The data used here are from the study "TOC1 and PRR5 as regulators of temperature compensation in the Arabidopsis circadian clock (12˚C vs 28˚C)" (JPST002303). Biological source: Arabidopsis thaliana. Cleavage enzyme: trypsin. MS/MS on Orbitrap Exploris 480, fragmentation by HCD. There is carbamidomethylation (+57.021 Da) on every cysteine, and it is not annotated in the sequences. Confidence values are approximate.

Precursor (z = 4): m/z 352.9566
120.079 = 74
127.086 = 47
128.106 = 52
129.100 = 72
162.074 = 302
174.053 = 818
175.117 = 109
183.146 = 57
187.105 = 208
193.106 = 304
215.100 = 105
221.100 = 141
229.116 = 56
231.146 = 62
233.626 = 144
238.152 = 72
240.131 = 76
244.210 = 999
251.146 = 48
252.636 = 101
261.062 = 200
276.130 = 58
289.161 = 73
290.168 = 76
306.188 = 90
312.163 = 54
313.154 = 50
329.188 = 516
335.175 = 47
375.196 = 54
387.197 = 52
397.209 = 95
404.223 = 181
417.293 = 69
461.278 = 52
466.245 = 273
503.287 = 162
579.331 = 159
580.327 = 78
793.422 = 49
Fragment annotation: 175.117 y1 +R, 329.188 y3 +PG, 466.245 y4 +H, 233.626 y4^2+, 579.331 y5 +L, 290.168 y5^2+, 793.422 y7 +DV, 397.209 y7^2+, 503.287 y9^2+ +VI, 404.223 b3 +KQF, 312.163 y3-NH3, 240.131 b2-NH3, 120.079 b2-H2O^2+, 387.197 b3-NH3, 580.327 b10-H2O^2+, 375.196 int. QFV
Leading candidate: KQFVIDVLHPGR, 0.99
PTMs: none
Theoretical neutral mass: 1407.7987 Da
Explained intensity: 35%
Bond coverage: 6 of 11
Precursor neutral mass: 1407.797 Da
Residues whose order the peaks leave open: K1-F3, V4-I5, D6-V7, P10-G11